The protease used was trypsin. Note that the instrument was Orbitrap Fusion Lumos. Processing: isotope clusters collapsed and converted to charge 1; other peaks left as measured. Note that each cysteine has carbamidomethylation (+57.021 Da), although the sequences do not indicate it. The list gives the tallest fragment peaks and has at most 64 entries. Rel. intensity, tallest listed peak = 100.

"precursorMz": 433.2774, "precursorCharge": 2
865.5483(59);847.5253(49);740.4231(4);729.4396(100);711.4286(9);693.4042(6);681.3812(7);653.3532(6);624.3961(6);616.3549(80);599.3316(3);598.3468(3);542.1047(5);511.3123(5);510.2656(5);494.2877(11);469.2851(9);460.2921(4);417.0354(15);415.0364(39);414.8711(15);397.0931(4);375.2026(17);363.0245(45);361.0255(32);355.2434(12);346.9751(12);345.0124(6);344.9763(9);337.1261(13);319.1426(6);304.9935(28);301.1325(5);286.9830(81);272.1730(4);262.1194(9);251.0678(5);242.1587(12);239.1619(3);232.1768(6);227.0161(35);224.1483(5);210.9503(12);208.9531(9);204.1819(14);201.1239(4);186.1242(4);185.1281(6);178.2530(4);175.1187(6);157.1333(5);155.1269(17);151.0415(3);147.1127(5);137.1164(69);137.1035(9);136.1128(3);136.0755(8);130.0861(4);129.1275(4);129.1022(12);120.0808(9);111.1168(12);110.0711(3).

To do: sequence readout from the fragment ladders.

The neutral mass calculated from the precursor m/z 433.2774 and charge 2+ is 864.540 Da.

With water plus a proton (19.018) as the starting point, the y ladder from the C-terminus reads:
y1 155.1269: +136.1091 = K(+8.01)
y2 242.1587: +87.0318 = S
y3 355.2434: +113.0847 = L/I
y4 469.2851: +114.0417 = N
y5 616.3549: +147.0698 = F
y6 729.4396: +113.0847 = L/I
From the final y ion to the full peptide (MH+): 136.11 = K(+8.01)

Here is the b series, read from the N-terminus and starting from a proton (1.007):
b 511.3123: +510.3050 = an unassigned stretch
b 624.3961: +113.0838 = L/I
b 711.4286: +87.0325 = S
From: last b ion; to: whole peptide (MH+ - H2O); difference: 136.11 = K(+8.01)

K(+8.01)LFNLSK(+8.01) is the matched peptide, and its calculated mass is 864.540 Da. Note that the steps do not separate L from I.

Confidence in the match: 0.99
Assignments:
ion	m/z
y1	155.1269
y2	242.1587
y3	355.2434
y4	469.2851
y5	616.3549
y6	729.4396
b4	511.3123
b5	624.3961
b6	711.4286
y1-H2O	137.1164
y2-H2O	224.1483
y5-H2O	598.3468
y5-NH3	599.3316
b4-NH3	494.2877
precursor	865.5483
int. LFN	375.2026
imm. F	120.0808